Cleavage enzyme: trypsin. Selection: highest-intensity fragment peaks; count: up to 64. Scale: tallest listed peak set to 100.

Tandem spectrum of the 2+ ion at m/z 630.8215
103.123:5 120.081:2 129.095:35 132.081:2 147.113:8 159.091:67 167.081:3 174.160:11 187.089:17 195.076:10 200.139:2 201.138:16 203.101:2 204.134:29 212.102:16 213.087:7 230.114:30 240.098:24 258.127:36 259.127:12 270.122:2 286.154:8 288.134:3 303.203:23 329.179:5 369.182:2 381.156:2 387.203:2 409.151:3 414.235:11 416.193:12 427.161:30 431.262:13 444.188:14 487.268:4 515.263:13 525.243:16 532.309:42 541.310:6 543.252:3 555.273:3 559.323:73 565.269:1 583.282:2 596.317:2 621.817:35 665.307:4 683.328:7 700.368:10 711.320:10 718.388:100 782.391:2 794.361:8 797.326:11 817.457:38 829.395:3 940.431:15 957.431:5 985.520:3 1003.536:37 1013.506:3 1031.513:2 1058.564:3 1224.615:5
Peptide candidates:
#1 QEWVWTQVGK: 99%
PTMs: none
Cleavages seen: 8 of 9
Observed mass: 1259.628 Da
Residues the ladder does not order: Q1-E2
Annotation:
103.123 5 unassigned
120.081 2 unassigned
129.095 35 unassigned
132.081 2 unassigned
147.113 8 y1
159.091 67 imm. W
167.081 3 unassigned
174.160 11 unassigned
187.089 17 unassigned
195.076 10 unassigned
200.139 2 unassigned
201.138 16 unassigned
203.101 2 unassigned
204.134 29 y2
212.102 16 unassigned
213.087 7 unassigned
230.114 30 a2
240.098 24 b2-H2O
258.127 36 unassigned
259.127 12 unassigned
270.122 2 WT-H2O internal
286.154 8 WV internal
288.134 3 WT internal
303.203 23 y3
329.179 5 TQV internal
369.182 2 unassigned
381.156 2 unassigned
387.203 2 VWT internal
409.151 3 unassigned
414.235 11 y4-NH3
416.193 12 a3
427.161 30 b3-NH3
431.262 13 y4
444.188 14 b3
487.268 4 unassigned
515.263 13 a4
525.243 16 b4-H2O
532.309 42 y5
541.310 6 unassigned
543.252 3 b4
555.273 3 unassigned
559.323 73 unassigned
565.269 1 unassigned
583.282 2 unassigned
596.317 2 unassigned
621.817 35 prec-H2O^2+
665.307 4 unassigned
683.328 7 unassigned
700.368 10 unassigned
711.320 10 b5-H2O
718.388 100 y6
782.391 2 unassigned
794.361 8 unassigned
797.326 11 unassigned
817.457 38 y7
829.395 3 unassigned
940.431 15 b7-H2O
957.431 5 unassigned
985.520 3 y8-H2O
1003.536 37 y8
1013.506 3 unassigned
1031.513 2 unassigned
1058.564 3 unassigned
1224.615 5 unassigned